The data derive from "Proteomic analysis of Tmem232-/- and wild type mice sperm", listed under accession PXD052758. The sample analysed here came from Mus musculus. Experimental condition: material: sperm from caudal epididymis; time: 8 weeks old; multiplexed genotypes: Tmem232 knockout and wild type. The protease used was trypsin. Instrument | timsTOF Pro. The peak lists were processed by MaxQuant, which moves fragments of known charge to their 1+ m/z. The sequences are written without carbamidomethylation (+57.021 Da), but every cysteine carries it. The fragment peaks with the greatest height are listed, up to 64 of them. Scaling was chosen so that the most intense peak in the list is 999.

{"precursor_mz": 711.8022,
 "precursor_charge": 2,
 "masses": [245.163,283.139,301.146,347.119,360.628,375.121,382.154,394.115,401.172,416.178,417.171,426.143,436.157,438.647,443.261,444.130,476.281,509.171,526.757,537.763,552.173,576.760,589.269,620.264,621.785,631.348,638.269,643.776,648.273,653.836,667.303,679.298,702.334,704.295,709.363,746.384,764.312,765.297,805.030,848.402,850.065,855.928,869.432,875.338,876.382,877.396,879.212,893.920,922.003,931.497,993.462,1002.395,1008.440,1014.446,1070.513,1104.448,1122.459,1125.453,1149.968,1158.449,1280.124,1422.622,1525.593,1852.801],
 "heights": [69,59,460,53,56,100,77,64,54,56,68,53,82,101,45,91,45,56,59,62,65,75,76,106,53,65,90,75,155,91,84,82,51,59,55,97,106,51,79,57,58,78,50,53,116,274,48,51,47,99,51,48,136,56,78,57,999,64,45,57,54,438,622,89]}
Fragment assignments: y3 301.146 | y4 416.178 | b6 648.273 | b8 876.382 | b10 1122.459 | y3-18 283.139 | b10-18 1104.448
Putative peptide: M(+15.99)FGS(-18.01)NLDLMDPGQ (outside chance); or M(+15.99)FGSNLD(-18.01)LMDPGQ (outside chance)
Positional isomers that this scan does not fully resolve.